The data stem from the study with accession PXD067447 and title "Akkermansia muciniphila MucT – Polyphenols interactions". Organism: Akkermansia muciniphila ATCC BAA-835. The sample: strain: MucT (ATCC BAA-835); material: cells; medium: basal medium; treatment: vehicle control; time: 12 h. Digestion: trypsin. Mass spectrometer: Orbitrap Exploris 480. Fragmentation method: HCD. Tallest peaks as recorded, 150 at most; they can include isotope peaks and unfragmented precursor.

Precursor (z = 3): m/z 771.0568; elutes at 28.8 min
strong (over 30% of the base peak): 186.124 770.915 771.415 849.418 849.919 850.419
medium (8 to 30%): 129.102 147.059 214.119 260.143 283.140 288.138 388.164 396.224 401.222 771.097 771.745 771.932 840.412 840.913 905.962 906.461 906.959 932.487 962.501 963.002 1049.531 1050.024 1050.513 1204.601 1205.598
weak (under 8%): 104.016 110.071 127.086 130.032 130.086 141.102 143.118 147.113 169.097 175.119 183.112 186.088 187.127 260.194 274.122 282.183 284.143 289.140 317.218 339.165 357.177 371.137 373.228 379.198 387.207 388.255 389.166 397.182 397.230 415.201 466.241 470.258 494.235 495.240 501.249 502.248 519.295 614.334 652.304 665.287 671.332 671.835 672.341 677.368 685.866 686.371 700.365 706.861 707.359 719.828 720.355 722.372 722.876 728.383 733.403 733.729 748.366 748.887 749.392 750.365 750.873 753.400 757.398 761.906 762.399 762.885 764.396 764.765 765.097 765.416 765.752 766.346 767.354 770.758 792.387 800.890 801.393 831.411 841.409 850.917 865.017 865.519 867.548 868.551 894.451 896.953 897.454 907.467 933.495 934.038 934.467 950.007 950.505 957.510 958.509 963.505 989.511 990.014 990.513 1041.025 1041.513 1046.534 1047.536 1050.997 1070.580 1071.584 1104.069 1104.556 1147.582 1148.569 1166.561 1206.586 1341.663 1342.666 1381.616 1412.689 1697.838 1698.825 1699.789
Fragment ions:
849.418 → y18++
849.919 → y18++ 13C
186.124 → a2
850.419 → y18++ 13C2
1050.024 → y21++ 13C
905.962 → y19++
906.461 → y19++ 13C
1049.531 → y21++
288.138 → internal C[+71.0371]L
388.164 → b3
214.119 → b2
1204.601 → y13
283.140 → internal NPA
932.487 → y10
260.143 → internal C[+71.0371]L-CO
840.412 → y18-H2O++
840.913 → y18-H2O++ 13C
401.222 → internal C[+71.0371]LI
906.959 → y19++ 13C2
963.002 → y20++ 13C
962.501 → y20++
1205.598 → y13 13C
129.102 → y1-H2O
671.332 → y14++
494.235 → internal PTSAH
1341.663 → y14
501.249 → b4
169.097 → internal PA
317.218 → y3
933.495 → y10 13C
671.835 → y14++ 13C
750.365 → y16++
1697.838 → y18
388.255 → y4
764.396 → y8
841.409 → y18-H2O++ 13C2
850.917 → y18++ 13C3
110.071 → immonium H
963.505 → y20++ 13C2
1046.534 → y11
147.113 → y1
141.102 → internal PA-CO
1342.666 → y14 13C
357.177 → internal PTSA
1147.582 → y12
614.334 → b5
800.890 → y17++
677.368 → y7
1047.536 → y11 13C
187.127 → a2 13C
706.861 → y15++
801.393 → y17++ 13C
672.341 → y14++ 13C2
519.295 → y5
289.140 → internal C[+71.0371]L 13C
1041.025 → y21-NH3++
907.467 → y19++ 13C3
750.873 → y16++ 13C
389.166 → b3 13C
1412.689 → y15
371.137 → b3-NH3
130.086 → y1-NH3
502.248 → b4 13C
260.194 → y2
274.122 → internal VC[+71.0371]
387.207 → internal VC[+71.0371]L
284.143 → internal NPA 13C
707.359 → y15++ 13C
792.387 → y17-NH3++
397.182 → internal TSAH
495.240 → internal PTSAH 13C
Top candidate: NVC[+71.0371]LIPTSAHGTNPASSAMAGLK
Conf.: 90%
Elemental formula: C97H163N29O32S2
Precursor mass error: +1.1 ppm
Intensity explained: 63%
Backbone bonds with an ion: 19 of 22
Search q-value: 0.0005
Protein match: Glycine dehydrogenase (decarboxylating) (gcvP, B2UNH4)
Residues: 584-606
Protein's organism: Akkermansia muciniphila
Measured neutral mass: 2310.149 Da
Order not shown by the fragments: N1-V2, P14-A15, S17-A18